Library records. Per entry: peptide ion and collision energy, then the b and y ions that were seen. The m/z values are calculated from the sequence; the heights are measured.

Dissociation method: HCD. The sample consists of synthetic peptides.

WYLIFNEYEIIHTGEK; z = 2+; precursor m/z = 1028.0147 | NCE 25
333.177 7 y3
350.150 67 b2
434.225 17 y4
463.234 83 b3
571.283 30 y5
576.318 23 b4
684.367 23 y6
723.386 7 b5
740.359 7 y12^2+
796.901 23 y13^2+
797.452 20 y7
837.429 3 b6
853.443 50 y14^2+
926.494 17 y8
934.975 10 y15^2+
966.472 3 b7
1089.557 27 y9
1218.600 23 y10
1332.643 50 y11
1371.662 7 b10
1479.711 100 y12
1592.796 43 y13
1621.805 10 b12
1705.880 17 y14

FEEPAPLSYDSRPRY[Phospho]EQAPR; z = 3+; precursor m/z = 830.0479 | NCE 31
272.172 2 y2
277.118 40 b2
406.161 11 b3
503.214 2 b4
548.750 2 y8^2+
574.251 2 b5
670.317 23 y10^2+
727.830 3 y11^2+
809.362 6 y12^2+
852.878 17 y13^2+
909.420 11 y14^2+
957.947 77 y15^2+
1041.991 100 y17^2+
1106.513 12 y18^2+
1171.034 2 y19^2+

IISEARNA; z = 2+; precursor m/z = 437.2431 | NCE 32
227.175 7 b2
360.199 2 y3
431.236 20 y4
560.279 5 y5
647.311 100 y6
760.395 18 y7